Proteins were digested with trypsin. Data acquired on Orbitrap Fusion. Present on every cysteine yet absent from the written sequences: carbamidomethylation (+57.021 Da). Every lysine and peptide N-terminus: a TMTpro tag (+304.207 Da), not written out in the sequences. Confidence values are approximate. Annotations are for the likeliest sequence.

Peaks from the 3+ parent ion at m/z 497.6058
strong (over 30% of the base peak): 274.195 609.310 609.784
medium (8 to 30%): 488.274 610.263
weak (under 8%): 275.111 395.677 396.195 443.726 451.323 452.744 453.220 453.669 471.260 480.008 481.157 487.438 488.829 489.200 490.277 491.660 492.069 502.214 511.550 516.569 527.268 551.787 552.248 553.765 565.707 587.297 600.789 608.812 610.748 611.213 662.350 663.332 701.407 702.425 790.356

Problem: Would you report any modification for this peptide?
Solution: None.

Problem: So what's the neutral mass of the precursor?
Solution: The neutral mass is 1489.796 Da, from (m/z − 1.00728) × 3.

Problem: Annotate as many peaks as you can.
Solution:
- y2 +VR, 274.195
- y4 +VD, 488.274
- y6 +NV, 701.407
- b3 +GHY, 662.350
- b5^2+ +QN, 452.744
- b7^2+ +VV, 551.787
- b8^2+ +D, 609.310
- y4-17, 471.260
- b5-18^2+, 443.726
- b8-17^2+, 600.789

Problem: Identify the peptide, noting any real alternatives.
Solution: {"GHYQNVVDVR": 0.98}

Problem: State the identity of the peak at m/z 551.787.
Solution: Assignment for m/z 551.787: b7^2+, i.e. the first 7 residues (GHYQNVV), charge 2+.

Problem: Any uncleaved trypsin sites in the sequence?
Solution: No.